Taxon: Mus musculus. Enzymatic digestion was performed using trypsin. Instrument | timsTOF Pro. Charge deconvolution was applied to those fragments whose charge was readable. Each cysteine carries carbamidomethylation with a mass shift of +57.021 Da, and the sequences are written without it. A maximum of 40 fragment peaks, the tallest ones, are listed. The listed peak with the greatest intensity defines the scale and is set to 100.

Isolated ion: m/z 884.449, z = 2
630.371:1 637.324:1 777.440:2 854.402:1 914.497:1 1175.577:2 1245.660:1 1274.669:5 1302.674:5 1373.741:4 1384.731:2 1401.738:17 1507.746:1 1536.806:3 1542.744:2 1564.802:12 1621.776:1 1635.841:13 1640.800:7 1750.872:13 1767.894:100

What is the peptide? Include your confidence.
KPPAHVFHSGPFVYAN
Est. probability: 99%

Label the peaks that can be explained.
854.40: y(8), 1542.74: y(14), 630.37: b(6), 777.44: b(7), 914.50: b(8), 1302.67: b(12), 1401.74: b(13), 1564.80: b(14), 1635.84: b(15), 1621.78: y(15)-H2O, 1274.67: a(12), 1373.74: a(13), 1536.81: a(14), 1767.89: p

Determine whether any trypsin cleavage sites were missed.
No missed sites.

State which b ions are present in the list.
b6, b7, b8, b12, b13, b14 and b15.

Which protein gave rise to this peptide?
L-threonine 3-dehydrogenase, mitochondrial (Tdh, Q8K3F7), residues 91 to 106.